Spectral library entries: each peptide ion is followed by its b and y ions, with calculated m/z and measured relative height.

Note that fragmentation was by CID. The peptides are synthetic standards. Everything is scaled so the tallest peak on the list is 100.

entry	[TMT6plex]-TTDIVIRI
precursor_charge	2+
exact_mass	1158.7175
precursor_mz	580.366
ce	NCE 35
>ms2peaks
288.2030|3 = y2
331.2179|3 = b1
401.2871|3 = y3
415.2607|15 = y7^2
432.2656|5 = b2
500.3555|30 = y4
514.8187|74 = b7^2
547.2925|100 = b3
613.4396|80 = y5
660.3766|15 = b4
728.4665|3 = y6
759.4450|28 = b5
829.5142|8 = y7
872.5291|15 = b6
//

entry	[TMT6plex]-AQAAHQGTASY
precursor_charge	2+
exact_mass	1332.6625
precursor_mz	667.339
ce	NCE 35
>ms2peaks
269.1132|7 = y2
301.2073|3 = b1
340.1503|12 = y3
354.7032|16 = b5^2
382.1721|2 = y7^2
417.6907|2 = y8^2
418.7325|62 = b6^2
429.2659|9 = b2
441.1980|5 = y4
447.2432|34 = b7^2
453.2092|2 = y9^2
497.7670|45 = b8^2
498.2195|21 = y5
500.3030|16 = b3
517.2385|7 = y10^2
533.2856|95 = b9^2
571.3401|52 = b4
576.8016|100 = b10^2
626.2780|38 = y6
708.3990|86 = b5
763.3369|14 = y7
834.3741|3 = y8
836.4576|33 = b6
893.4791|7 = b7
905.4112|2 = y9
994.5267|3 = b8
1033.4697|2 = y10
1065.5638|2 = b9
//

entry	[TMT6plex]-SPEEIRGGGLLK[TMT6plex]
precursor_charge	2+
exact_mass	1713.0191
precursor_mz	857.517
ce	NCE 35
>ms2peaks
317.2022|34 = b1
376.2757|44 = y1
414.2550|2 = b2
465.3083|5 = y7^2
471.2663|1 = b6^2
489.3598|19 = y2
499.7770|1 = b7^2
521.8503|48 = y8^2
543.2976|35 = b3
556.7985|3 = b9^2
586.3716|41 = y9^2
602.4438|8 = y3
613.3406|9 = b10^2
650.8929|3 = y10^2
659.4653|10 = y4
669.8826|21 = b11^2
672.3402|76 = b4
699.4193|79 = y11^2
716.4868|14 = y5
773.5082|71 = y6
785.4243|14 = b5
929.6094|17 = y7
941.5254|33 = b6
998.5468|5 = b7
1042.6935|77 = y8
1055.5682|5 = b8
1112.5897|5 = b9
1171.7361|26 = y9
1225.6738|17 = b10
1300.7786|2 = y10
1338.7579|48 = b11
1397.8314|100 = y11
//

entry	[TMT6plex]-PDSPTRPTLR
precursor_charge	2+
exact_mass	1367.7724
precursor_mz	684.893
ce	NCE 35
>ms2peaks
389.2507|1 = y3
442.2499|100 = b2
464.2722|33 = y8^2
486.3035|14 = y4
529.2819|8 = b3
541.2956|1 = b8^2
597.8376|12 = b9^2
626.3347|4 = b4
642.4045|5 = y5
727.3824|4 = b5
840.5050|5 = y7
883.4835|14 = b6
927.5370|47 = y8
1194.6680|10 = b9
//

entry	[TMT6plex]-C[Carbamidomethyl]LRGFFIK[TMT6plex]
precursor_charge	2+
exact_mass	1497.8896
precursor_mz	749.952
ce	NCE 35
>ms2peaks
358.7074|6 = b4^2
376.2757|68 = y1
390.2009|15 = b1
392.2520|2 = y4^2
432.2416|2 = b5^2
489.3598|16 = y2
498.8132|1 = y6^2
503.2849|10 = b2
505.7758|11 = b6^2
555.3553|15 = y7^2
562.3178|7 = b7^2
636.4282|26 = y3
659.3860|24 = b3
716.4075|100 = b4
783.4966|10 = y4
840.5181|58 = y5
863.4759|11 = b5
996.6192|7 = y6
1010.5443|23 = b6
1109.7032|5 = y7
1123.6284|48 = b7
//

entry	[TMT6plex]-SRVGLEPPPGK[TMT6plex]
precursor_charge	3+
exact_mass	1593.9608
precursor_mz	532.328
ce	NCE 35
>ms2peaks
237.1553|1 = b2^2
265.6786|8 = y3^2
314.2050|22 = y4^2
315.2003|3 = b4^2
362.7314|29 = y5^2
371.7423|10 = b5^2
376.2757|18 = y1
427.2527|2 = y6^2
433.2972|6 = y2
436.2636|100 = b6^2
483.7947|1 = y7^2
484.7899|31 = b7^2
512.3054|4 = y8^2
627.4027|15 = y4
629.3932|2 = b4
724.4555|54 = y5
742.4773|2 = b5
871.5199|15 = b6
//

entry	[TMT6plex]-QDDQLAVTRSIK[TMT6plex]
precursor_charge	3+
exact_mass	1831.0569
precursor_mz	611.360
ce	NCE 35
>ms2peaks
358.2288|14 = b1
366.7501|2 = y4^2
376.2757|27 = y1
417.2740|5 = y5^2
466.8082|3 = y6^2
473.2557|31 = b2
489.3598|14 = y2
502.3267|6 = y7^2
558.8687|9 = y8^2
576.3918|47 = y3
588.2827|58 = b3
622.8980|100 = y9^2
628.8434|14 = b9^2
672.3595|11 = b10^2
680.4115|69 = y10^2
716.3412|25 = b4
728.9015|6 = b11^2
737.9250|38 = y11^2
829.4253|30 = b5
833.5406|2 = y5
900.4624|19 = b6
999.5308|8 = b7
1003.6461|3 = y7
1100.5785|2 = b8
1244.7888|3 = y9
//

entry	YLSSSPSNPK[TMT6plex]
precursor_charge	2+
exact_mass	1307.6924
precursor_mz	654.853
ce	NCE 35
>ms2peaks
277.1547|5 = b2
364.1867|6 = b3
376.2757|4 = y1
386.2318|16 = y5^2
429.7478|8 = y6^2
451.2187|1 = b4
473.3285|71 = y2
516.7798|23 = y8^2
538.2507|11 = b5
573.3218|3 = y9^2
587.3714|6 = y3
674.4034|5 = y4
722.3356|1 = b7
771.4562|100 = y5
836.3785|10 = b8
858.4882|12 = y6
945.5203|7 = y7
1032.5522|9 = y8
//

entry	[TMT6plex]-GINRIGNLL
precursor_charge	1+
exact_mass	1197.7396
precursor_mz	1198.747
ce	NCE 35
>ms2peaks
400.2757|17 = b2
514.3187|22 = b3
529.3344|1 = y5
670.4198|62 = b4
685.4355|26 = y6
783.5038|14 = b5
799.4785|14 = y7
840.5253|21 = b6
912.5625|27 = y8
954.5682|72 = b7
1067.6523|100 = b8
//

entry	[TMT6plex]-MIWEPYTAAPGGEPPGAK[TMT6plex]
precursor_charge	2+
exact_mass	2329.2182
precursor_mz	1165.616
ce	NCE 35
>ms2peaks
361.2107|6 = b1
376.2757|4 = y1
447.3128|3 = y2
474.2948|14 = b2
504.3343|6 = y3
601.3871|10 = y4
660.3741|15 = b3
698.4398|100 = y5
789.4167|65 = b4
827.4824|2 = y6
884.5039|5 = y7
886.4694|2 = b5
941.5254|6 = y8
1038.5781|82 = y9
1049.5327|8 = b6
1109.6152|19 = y10
1150.5804|6 = b7
1180.6523|5 = y11
1221.6176|19 = b8
1281.7001|7 = y12
1292.6547|67 = b9
1444.7633|1 = y13
1446.7289|2 = b11
1503.7504|2 = b12
1541.8162|40 = y14
1632.7930|34 = b13
1670.8588|5 = y15
1729.8457|1 = b14
1856.9380|6 = y16
1954.9570|1 = b17
1970.0221|2 = y17
//

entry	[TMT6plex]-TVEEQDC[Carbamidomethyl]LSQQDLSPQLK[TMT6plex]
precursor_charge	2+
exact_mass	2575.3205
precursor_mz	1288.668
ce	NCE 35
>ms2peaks
376.2757|10 = y1
430.2863|5 = b2
489.3598|15 = y2
559.3289|12 = b3
617.4184|3 = y3
643.3693|1 = y9^2
686.8853|1 = y10^2
688.3715|12 = b4
714.4711|100 = y4
801.5032|38 = y5
816.4301|11 = b5
914.5872|64 = y6
931.4570|69 = b6
944.9854|1 = y14^2
1029.6141|25 = y7
1074.0281|5 = y16^2
1091.4877|14 = b7
1123.5623|2 = y17^2
1157.6727|17 = y8
1204.5718|26 = b8
1291.6038|2 = b9
1372.7633|24 = y10
1419.6624|10 = b10
1485.8474|10 = y11
1547.7209|18 = b11
1645.8781|50 = y12
1662.7478|64 = b12
1760.9050|10 = y13
1775.8319|33 = b13
1862.8639|68 = b14
1888.9636|5 = y14
//